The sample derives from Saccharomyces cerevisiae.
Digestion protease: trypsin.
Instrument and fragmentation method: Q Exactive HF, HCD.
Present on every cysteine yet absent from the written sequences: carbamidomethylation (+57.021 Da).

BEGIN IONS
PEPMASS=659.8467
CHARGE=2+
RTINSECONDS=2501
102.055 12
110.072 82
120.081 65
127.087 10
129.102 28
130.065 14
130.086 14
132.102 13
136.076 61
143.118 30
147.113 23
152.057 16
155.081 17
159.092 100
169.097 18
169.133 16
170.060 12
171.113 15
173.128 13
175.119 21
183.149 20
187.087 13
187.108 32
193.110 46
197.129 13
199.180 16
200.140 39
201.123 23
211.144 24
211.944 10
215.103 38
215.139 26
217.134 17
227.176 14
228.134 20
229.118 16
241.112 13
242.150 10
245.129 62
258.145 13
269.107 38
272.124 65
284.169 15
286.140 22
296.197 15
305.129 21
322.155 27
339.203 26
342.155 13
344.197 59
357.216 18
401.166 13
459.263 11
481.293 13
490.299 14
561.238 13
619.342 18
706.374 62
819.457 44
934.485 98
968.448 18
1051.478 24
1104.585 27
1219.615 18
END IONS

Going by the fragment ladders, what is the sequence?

From precursor m/z 659.8467 and charge 2+, the neutral mass comes to 1317.679 Da.

y ladder as read from the C-terminus, with water plus a proton (19.018) as the base:
y1 175.119: +156.101 = R
y ion 490.299: +315.180 = a gap that this step does not resolve
y ion 619.342: +129.043 = E
y ion 706.374: +87.032 = S
y ion 819.457: +113.083 = L/I
y ion 934.485: +115.028 = D
y ion 1104.585: +170.100 = a gap that may be A + V, or G + L/I (this step gives no order)
y ion 1219.615: +115.030 = D
The gap from the last y ion to the whole peptide (MH+) is 99.07, which corresponds to V

Start at 1.007 (a proton) and follow the b series from the N-terminus:
b2 215.103: +214.096 = a gap that may be D + V (this step gives no order)
b3 272.124: +57.021 = G

The complement of y 934.485 lies 113.08 from b 272.124: L/I

These singly charged ions give only part of the sequence: VDGLDLSE[315.180]R. L is written for L/I.

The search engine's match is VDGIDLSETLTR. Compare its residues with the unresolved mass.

TLT accounts for the 315.180 gap (calc. 315.179).
Whole peptide: calculated 1317.678 Da, measured 1317.679.

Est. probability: 99%
Explained peaks: 102.055 -> imm(E) | 175.119 -> y1 | 187.108 -> a2 | 215.103 -> b2 | 272.124 -> b3 | 286.140 -> internal DGI | 401.166 -> internal DGID | 490.299 -> y4 | 619.342 -> y5 | 706.374 -> y6 | 819.457 -> y7 | 934.485 -> y8 | 1104.585 -> y10 | 1219.615 -> y11